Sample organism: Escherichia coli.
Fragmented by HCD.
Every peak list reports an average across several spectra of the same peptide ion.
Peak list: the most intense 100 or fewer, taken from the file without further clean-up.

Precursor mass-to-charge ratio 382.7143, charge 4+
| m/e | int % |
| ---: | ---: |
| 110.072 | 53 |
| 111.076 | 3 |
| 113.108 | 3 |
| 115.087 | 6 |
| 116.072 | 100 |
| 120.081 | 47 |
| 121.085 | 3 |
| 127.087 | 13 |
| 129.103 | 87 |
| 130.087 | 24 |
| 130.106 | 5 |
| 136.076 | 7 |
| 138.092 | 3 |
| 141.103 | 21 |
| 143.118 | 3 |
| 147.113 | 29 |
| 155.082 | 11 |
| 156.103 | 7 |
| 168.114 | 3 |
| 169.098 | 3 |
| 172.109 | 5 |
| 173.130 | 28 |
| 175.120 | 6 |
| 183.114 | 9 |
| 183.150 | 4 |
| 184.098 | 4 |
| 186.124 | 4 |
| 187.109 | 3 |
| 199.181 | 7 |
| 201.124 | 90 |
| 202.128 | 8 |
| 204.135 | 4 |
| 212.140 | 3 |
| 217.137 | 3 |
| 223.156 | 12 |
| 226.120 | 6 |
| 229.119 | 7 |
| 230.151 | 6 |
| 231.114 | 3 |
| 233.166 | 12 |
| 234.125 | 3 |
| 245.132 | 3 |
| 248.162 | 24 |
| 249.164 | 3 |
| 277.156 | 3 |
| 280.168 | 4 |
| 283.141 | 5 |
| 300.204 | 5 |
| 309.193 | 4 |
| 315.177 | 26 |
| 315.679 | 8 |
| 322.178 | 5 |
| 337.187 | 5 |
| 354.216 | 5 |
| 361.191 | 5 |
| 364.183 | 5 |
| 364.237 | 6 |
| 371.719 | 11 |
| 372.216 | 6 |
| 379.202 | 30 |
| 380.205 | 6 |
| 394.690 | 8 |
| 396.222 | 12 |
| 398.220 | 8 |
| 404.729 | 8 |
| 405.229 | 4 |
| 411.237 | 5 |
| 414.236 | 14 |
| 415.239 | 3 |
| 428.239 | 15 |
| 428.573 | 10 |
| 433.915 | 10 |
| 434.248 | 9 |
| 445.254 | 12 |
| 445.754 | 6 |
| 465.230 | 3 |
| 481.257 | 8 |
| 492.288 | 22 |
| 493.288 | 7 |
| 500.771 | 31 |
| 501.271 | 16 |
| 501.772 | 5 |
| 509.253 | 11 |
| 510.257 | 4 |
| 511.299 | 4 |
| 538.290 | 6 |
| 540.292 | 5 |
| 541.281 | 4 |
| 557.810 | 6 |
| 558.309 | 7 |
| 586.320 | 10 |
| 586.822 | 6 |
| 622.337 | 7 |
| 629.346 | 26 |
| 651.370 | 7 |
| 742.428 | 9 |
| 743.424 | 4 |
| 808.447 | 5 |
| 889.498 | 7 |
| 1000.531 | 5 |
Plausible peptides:
1. DLKGPQFLHIMTK: 0.99
Formula: C70H114N18O18S
Monoisotopic mass: 1526.8279 Da
Interpreted peaks:
y(1)	147.11
y(2)	248.16
y(3)	379.20
y(4)	492.29
y(5)	629.35
y(5)²⁺	315.18
y(6)	742.43
y(6)²⁺	371.72
y(7)	889.50
y(7)²⁺	445.25
y(9)²⁺	557.81
y(10)²⁺	586.32
y(11)³⁺	433.92
b(2)	229.12
b(4)	414.24
y(1)-H2O	129.10
y(1)-NH3	130.09
y(2)-H2O	230.15
y(2)-NH3²⁺	116.07
y(3)-H2O	361.19
y(8)-NH3	1000.53
y(8)-NH3²⁺	500.77
b(4)-H2O	396.22
a(2)	201.12
int GP-CO	127.09
int GP	155.08
int KG	186.12
int IM-CO	217.14
int PQ	226.12
int IM	245.13
int GPQ	283.14
int LHI	364.24
int FLH	398.22
int KGPQ	411.24
int FLHI	511.30
immonium H	110.07
immonium F	120.08
immonium H iso1	111.08
immonium F iso1	121.09
y(1)-H2O iso1	130.11
a(2) iso1	202.13
y(2) iso1	249.16
y(5)²⁺ iso1	315.68
y(6)²⁺ iso1	372.22
y(3) iso1	380.21
b(4) iso1	415.24
y(11)³⁺ iso1	434.25
y(7)²⁺ iso1	445.75
y(4) iso1	493.29
y(8)-NH3²⁺ iso1	501.27
y(8)-NH3²⁺ iso2	501.77
y(9)²⁺ iso1	558.31
y(10)²⁺ iso1	586.82
y(6) iso1	743.42